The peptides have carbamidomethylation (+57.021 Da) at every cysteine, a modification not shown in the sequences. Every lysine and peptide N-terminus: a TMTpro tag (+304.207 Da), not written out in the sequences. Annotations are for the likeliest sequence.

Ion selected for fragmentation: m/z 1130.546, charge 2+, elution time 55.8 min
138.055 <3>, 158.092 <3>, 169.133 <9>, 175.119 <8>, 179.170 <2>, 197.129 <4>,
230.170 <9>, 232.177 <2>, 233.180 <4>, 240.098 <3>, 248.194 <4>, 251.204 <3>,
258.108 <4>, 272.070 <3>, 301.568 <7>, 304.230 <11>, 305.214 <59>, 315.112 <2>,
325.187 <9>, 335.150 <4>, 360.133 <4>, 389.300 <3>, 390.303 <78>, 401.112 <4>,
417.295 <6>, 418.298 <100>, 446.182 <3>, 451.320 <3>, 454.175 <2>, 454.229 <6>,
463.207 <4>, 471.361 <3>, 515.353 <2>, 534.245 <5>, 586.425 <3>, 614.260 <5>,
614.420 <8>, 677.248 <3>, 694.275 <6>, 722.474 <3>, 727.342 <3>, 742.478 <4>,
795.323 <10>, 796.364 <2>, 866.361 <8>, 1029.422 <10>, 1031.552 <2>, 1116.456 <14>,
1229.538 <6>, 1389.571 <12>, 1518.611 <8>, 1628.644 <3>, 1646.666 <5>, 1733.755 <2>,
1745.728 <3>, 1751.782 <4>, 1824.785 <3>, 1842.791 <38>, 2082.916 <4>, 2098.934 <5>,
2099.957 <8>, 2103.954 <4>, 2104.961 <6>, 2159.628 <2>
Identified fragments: [(158.09, "y1-NH3"), (169.13, "internal PV-CO"), (175.12, "y1"), (197.13, "internal PV"), (240.10, "internal QE-H2O"), (258.11, "internal QE"), (305.21, "cleaved tag"), (325.19, "internal PVQ"), (335.15, "y2"), (360.13, "internal CAQ"), (390.30, "a1"), (418.30, "b1"), (446.18, "y3-NH3"), (454.23, "internal PVQE"), (463.21, "y3"), (515.35, "b2"), (534.25, "y4"), (586.43, "a3"), (614.26, "internal PVQEC"), (614.42, "b3"), (677.25, "y5-NH3"), (694.28, "y5"), (727.34, "internal PVQECL"), (742.48, "b4"), (795.32, "y6"), (866.36, "y7"), (1029.42, "y8"), (1031.55, "b6"), (1116.46, "y9"), (1229.54, "y10"), (1389.57, "y11"), (1518.61, "y12"), (1646.67, "y13"), (1745.73, "y14"), (1824.79, "y15-H2O"), (1842.79, "y15")]
Proposed peptide: LPVQECLSYATCAQCR
Confidence: 99%
Theoretical neutral mass: 2259.0771 Da
Share of listed intensity explained: 80%
Cleavages seen: 15 of 15
Source protein: Plexin-B2 (Plxnb2, A6K7K6)
Organism: Rattus norvegicus
Order not fixed by the main ion series: none

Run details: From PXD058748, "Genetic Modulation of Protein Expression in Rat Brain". The sample originates from Rattus norvegicus. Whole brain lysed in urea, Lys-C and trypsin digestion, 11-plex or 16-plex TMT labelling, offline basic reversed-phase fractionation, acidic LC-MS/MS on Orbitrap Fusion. Recorded for this sample: material: whole brain. Cleavage enzyme: trypsin. MS2 spectra: HCD, acquired on Orbitrap Fusion.